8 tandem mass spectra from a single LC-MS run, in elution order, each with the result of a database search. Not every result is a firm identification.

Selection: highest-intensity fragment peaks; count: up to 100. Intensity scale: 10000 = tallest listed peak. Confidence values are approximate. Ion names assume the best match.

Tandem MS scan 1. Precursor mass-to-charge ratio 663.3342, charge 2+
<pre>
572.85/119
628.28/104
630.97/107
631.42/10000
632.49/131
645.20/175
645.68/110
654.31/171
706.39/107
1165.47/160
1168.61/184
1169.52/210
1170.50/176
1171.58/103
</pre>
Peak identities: none made
Candidates: {"[+304.2071]-GAC[+57.0215]IGPM[+15.9949]GSR": "weak"}

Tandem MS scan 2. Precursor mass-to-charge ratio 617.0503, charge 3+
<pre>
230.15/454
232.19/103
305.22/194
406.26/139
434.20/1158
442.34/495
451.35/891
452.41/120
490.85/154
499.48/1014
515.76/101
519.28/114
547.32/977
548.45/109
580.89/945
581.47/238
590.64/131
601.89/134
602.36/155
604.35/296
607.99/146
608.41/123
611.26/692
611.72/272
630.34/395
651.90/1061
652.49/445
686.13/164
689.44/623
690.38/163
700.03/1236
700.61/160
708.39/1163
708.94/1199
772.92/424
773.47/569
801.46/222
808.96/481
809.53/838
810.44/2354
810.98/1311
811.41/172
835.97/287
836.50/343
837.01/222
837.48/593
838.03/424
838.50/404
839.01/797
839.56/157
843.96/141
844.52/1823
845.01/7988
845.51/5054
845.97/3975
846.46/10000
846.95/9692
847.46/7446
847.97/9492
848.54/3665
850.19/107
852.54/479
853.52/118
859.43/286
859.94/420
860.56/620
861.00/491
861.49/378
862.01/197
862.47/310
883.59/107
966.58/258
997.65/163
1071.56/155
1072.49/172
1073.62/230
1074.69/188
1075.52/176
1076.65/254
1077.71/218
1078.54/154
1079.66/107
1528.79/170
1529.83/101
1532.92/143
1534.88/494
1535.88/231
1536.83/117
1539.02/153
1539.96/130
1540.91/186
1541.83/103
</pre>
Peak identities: y1 +K[+304.2071] (451.35), y2++ +K[+304.2071] (442.34), y3++ +N (499.48), y4++ +Y (580.89), y6++ +AA (651.90), y7++ +I (708.94), b1 +[+304.2071]-E (434.20), b2 +I (547.32), b4 +AA (689.44), b5 +Y (852.54), b6 +N (966.58), b7++ +K[+304.2071] (700.03), prec-H2O+++ (611.26), y1 isotope (452.41), b2 isotope (548.45), b4 isotope (690.38), b5 isotope (853.52)
Candidates: {"[+304.2071]-EIAAYNK[+304.2071]K[+304.2071]": "strong"}
PTMs: a TMTpro tag on the N-terminus, a TMTpro tag on K7 and a TMTpro tag on K8
Source protein: Chaperone protein DnaK (dnaK, A0ABY3WRG9)

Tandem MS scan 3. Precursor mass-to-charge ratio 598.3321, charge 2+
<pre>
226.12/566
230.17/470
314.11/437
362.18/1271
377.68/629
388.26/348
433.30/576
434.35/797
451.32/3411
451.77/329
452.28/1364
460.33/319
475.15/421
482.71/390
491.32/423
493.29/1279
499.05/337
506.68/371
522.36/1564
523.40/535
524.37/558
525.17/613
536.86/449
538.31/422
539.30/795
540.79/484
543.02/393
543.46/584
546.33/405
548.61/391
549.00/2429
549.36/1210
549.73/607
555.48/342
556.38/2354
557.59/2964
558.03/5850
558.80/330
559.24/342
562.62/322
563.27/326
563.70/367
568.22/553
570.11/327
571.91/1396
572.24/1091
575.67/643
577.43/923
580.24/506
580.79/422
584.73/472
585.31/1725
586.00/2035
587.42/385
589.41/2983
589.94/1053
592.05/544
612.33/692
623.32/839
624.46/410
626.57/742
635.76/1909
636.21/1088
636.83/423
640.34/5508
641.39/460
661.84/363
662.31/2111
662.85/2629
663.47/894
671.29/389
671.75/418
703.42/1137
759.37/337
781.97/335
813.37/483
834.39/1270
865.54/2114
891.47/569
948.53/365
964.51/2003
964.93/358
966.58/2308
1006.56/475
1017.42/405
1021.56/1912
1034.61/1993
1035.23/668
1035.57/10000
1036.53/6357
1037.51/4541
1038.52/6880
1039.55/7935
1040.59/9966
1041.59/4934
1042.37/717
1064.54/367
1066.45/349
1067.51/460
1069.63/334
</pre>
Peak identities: y5 (556.38), y6 +F (703.42), y7 +M (834.39), b1 +[+304.2071]-G (362.18), b2 +M (493.29), b3 +F (640.34), b5 +PQ (865.54), b6 +V (964.51), b7 +G (1021.56), y5-NH3 (539.30), b3-NH3 (623.32), a3 (612.33), prec-H2O++ (589.41), b3-NH3 isotope (624.46), b3 isotope (641.39)
Candidates: {"[+304.2071]-GMFPQVGR": "strong"}
PTMs: a TMTpro tag on the N-terminus
Source protein: Peptidase M14 domain-containing protein (KY5_2482, A0A291Q6T9)

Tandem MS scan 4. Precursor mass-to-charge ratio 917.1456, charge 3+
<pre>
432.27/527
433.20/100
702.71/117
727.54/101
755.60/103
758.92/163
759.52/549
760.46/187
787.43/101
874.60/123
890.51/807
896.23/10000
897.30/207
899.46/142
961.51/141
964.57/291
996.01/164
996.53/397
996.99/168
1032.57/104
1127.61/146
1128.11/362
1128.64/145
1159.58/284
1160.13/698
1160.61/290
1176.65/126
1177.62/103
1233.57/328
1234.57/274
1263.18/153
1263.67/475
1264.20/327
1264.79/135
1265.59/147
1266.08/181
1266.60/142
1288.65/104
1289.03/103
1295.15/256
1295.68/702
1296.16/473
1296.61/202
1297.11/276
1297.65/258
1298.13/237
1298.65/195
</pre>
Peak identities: y4 (432.27), y7 +VLD (759.52), y13 (1233.57), y4 isotope (433.20), y7 isotope (760.46), y13 isotope (1234.57)
Candidates: {"[+304.2071]-NAARPAVANM[+15.9949]SLGGSASDVLDSAVR": "strong"}
PTMs: a TMTpro tag on the N-terminus and oxidation on M10
Source protein: Alkaline serine exoprotease A (KY5_0516c, A0A291Q224)

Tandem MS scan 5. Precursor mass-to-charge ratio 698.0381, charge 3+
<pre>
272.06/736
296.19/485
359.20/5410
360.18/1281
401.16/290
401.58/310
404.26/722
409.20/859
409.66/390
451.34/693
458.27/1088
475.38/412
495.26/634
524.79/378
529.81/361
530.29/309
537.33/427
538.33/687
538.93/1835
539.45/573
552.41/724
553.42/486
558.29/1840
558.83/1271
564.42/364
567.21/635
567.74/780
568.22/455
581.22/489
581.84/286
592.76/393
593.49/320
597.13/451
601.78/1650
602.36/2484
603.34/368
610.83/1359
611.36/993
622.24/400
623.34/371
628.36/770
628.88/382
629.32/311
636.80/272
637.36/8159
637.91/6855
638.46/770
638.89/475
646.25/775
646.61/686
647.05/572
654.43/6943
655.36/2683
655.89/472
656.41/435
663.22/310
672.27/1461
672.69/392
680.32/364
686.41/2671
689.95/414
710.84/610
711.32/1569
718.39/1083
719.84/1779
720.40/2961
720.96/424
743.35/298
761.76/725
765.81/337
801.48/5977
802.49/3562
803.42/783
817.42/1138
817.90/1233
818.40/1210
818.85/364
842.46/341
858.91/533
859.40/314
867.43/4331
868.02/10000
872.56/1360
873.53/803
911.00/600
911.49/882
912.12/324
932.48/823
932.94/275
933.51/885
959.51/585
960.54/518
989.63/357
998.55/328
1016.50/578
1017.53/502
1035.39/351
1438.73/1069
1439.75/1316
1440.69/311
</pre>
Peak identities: y3 +SPR (359.20), y4 +V (458.27), y6 +PV (654.43), y7 +F (801.48), y8 +A (872.56), y10 +GS (1016.50), y11++ +S (552.41), b1 +[+304.2071]-V (404.26), b2 +A (475.38), b5 +GAD (718.39), b6 +V (817.42), b7 +D (932.48), b8 +G (989.63), b9++ +S (538.93), b11++ +GS (610.83), b13 +AF (1438.73), b13++ (719.84), b15++ +PV (817.90), b16++ +V (867.43), b17++ +S (911.00), y10-H2O (998.55), b10-H2O++ (558.29), b11-H2O++ (601.78), b12-H2O++ or y6-NH3 (637.36), y3 isotope (360.18), y6 isotope (655.36), y7 isotope (802.49), y8 isotope (873.53)
Candidates: {"[+304.2071]-VAGADVDGSGSAFPVVSPR": "very strong"}
PTMs: a TMTpro tag on the N-terminus
Source protein: Aldehyde dehydrogenase (KY5_2591, A0A291Q7D2)

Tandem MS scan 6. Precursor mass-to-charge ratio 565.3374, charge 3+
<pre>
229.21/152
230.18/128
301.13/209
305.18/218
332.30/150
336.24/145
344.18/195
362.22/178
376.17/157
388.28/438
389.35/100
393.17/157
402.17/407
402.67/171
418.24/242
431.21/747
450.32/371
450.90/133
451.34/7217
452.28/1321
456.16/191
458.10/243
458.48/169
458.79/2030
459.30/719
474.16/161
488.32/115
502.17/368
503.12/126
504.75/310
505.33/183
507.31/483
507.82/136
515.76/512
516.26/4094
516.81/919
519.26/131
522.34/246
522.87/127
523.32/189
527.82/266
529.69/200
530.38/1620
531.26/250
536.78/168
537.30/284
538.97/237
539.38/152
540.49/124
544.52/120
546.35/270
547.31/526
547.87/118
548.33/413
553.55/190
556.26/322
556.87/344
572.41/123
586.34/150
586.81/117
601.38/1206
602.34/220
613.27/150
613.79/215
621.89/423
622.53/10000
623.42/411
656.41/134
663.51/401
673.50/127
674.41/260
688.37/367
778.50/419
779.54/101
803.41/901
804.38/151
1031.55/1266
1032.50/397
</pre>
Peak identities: y1 +K[+304.2071] (451.34), y3 +VL (663.51), y4 +D (778.50), b2 +[+304.2071]-GP (459.30), b3 +A (530.38), b4 +A (601.38), b5 +S (688.37), b6 +D (803.41), b7++ +L (458.79), b8 +D (1031.55), b8++ (516.26), b10++ +VL (622.53), b8-H2O++ (507.31), b9-H2O++ (556.87), a2 (431.21), y1 isotope (452.28), b3 isotope (531.26), b4 isotope (602.34), y4 isotope (779.54), b6 isotope (804.38), b8 isotope (1032.50)
Candidates: {"[+304.2071]-GPAASDLDVLK[+304.2071]": "very strong"}
PTMs: a TMTpro tag on the N-terminus and a TMTpro tag on K11
Source protein: 1,4-dihydroxy-6-naphtoate synthase (mqnD, A0A291QB13)

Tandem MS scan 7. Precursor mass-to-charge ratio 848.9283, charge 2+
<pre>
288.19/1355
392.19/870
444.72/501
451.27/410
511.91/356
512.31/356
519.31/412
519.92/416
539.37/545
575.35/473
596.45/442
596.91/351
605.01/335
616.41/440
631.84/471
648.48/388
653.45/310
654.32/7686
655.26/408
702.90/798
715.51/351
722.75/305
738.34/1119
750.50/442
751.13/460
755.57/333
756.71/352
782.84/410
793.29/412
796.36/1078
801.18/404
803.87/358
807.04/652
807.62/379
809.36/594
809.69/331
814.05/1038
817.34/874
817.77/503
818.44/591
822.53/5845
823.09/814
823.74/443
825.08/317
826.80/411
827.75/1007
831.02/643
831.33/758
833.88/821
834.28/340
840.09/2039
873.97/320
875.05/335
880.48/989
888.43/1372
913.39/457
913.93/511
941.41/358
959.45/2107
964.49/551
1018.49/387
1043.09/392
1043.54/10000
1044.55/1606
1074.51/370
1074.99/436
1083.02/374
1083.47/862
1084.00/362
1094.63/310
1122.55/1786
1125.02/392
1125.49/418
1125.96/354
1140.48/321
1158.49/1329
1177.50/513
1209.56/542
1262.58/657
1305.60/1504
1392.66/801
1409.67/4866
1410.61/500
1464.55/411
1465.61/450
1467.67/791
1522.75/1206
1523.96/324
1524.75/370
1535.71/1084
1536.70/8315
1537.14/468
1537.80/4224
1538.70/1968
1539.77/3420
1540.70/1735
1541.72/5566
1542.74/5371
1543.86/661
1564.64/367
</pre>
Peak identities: y2 +LR (288.19), y5 +SAE (575.35), y6 +Y (738.34), y7 +A (809.36), y8 +A (880.48), y9 +Y (1043.54), y10 +D (1158.49), y11 +F (1305.60), b1 +[+304.2071]-S (392.19), b2 +F (539.37), b3 +D (654.32), b4 +Y (817.34), b5 +A (888.43), b6 +A (959.45), b7 +Y (1122.55), b8 +S (1209.56), b10 +AE (1409.67), b11 +L (1522.75), y10-H2O (1140.48), b6-H2O (941.41), b9-H2O (1262.58), b10-NH3 (1392.66), prec-H2O++ (840.09), b3 isotope (655.26), y9 isotope (1044.55), b10 isotope (1410.61)
Candidates: {"[+304.2071]-SFDYAAYSAELR": "very strong"}
PTMs: a TMTpro tag on the N-terminus
Source protein: Maltokinase (KY5_5577c, A0A291QGM6)

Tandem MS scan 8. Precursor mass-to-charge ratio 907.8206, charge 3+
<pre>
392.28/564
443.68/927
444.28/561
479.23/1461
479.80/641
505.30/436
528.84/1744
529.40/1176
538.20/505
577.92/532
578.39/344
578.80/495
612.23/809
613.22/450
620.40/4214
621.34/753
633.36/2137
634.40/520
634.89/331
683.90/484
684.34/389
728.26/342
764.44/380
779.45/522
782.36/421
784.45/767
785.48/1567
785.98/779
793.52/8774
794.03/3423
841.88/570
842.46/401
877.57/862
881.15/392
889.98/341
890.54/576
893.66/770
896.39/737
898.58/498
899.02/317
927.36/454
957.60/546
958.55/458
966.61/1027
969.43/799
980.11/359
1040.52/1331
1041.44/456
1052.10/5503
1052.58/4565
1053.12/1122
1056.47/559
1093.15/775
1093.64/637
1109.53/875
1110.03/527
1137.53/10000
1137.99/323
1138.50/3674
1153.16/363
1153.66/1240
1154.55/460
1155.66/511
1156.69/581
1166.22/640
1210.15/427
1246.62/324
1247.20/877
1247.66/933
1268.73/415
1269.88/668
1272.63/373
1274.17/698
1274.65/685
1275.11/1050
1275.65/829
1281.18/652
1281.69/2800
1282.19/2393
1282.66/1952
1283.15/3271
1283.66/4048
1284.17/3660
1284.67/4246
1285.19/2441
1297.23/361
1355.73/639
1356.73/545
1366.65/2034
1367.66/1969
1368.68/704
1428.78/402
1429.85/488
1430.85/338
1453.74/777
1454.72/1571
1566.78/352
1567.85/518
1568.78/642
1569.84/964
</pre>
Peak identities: y5 (612.23), y7 +AV (782.36), y13 (1366.65), y13++ (683.90), y14 +S (1453.74), y15 +L (1566.78), b4 (633.36), b8 (957.60), b9 +V (1056.47), b9++ (528.84), b10 +V (1155.66), b11 +L (1268.73), b12 +S (1355.73), b14 +PD (1567.85), b24++ (1274.17), y7-H2O (764.44), y8-H2O (877.57), y11-NH3 or b10-H2O (1137.53), b4 isotope (634.40), b12 isotope (1356.73), y13 isotope (1367.66)
Candidates: {"[+304.2071]-GGDVPVGAVVLSPDGTTLAVGHNER": "strong"}
PTMs: a TMTpro tag on the N-terminus
Source protein: tRNA-specific adenosine deaminase (tadA, A0A291QBU6)

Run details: This one is from Streptomyces formicae. Sample details: material: whole-cell biomass; medium: SFM agar; time: 5 days growth. The peptides come from proteins digested with trypsin. The spectra come from Orbitrap Eclipse, and fragmentation was by CID. Fragment m/z values are accurate only to about 0.5.